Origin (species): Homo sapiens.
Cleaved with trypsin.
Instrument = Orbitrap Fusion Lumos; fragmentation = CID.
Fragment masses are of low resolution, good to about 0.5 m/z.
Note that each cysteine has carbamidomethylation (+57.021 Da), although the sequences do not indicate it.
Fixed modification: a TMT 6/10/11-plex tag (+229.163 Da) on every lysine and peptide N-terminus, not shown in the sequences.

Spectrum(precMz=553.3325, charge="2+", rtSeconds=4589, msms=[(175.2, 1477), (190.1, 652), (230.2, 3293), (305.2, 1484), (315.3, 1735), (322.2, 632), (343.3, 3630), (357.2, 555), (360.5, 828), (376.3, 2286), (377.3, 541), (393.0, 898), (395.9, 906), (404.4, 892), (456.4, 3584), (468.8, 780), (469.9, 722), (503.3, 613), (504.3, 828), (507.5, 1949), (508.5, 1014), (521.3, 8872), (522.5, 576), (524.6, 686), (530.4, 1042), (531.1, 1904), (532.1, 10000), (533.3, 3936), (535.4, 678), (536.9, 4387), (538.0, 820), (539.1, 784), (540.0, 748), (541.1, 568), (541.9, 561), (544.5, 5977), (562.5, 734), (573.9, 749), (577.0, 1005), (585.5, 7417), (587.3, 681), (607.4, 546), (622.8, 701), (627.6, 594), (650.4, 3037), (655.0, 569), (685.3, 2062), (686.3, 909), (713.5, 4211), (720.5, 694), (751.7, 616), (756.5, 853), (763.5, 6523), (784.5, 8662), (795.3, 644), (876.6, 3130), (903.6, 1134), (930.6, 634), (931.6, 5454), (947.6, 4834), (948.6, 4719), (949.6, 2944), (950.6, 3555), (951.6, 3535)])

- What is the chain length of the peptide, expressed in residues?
  Length: 7 residues.

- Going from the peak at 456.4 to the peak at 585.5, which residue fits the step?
  Measured gap 129.1 versus residue mass 129.0: a match to glutamate (E).

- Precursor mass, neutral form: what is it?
  1104.650 Da, the result of (m/z minus 1.00728) times 2.

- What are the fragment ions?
  y1 +R at 175.2, y2 +F at 322.2, y4 +QA at 521.3, y5 +E at 650.4, y6 +I at 763.5, b1 +L at 343.3, b2 +I at 456.4, b3 +E at 585.5, b4 +Q at 713.5, b5 +A at 784.5, b6 +F at 931.6, y2-NH3 at 305.2, y3-NH3 at 376.3, y4-H2O at 503.3, y4-NH3 at 504.3, a1 at 315.3, a5 at 756.5, a6 at 903.6, prec-H2O²⁺ at 544.5, y3-NH3+i at 377.3, y4+i at 522.5

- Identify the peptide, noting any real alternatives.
  LIEQAFR
How sure: 0.90
Runners-up: LLEQAFR - 0.05
The sequence fits with Ile and with Leu.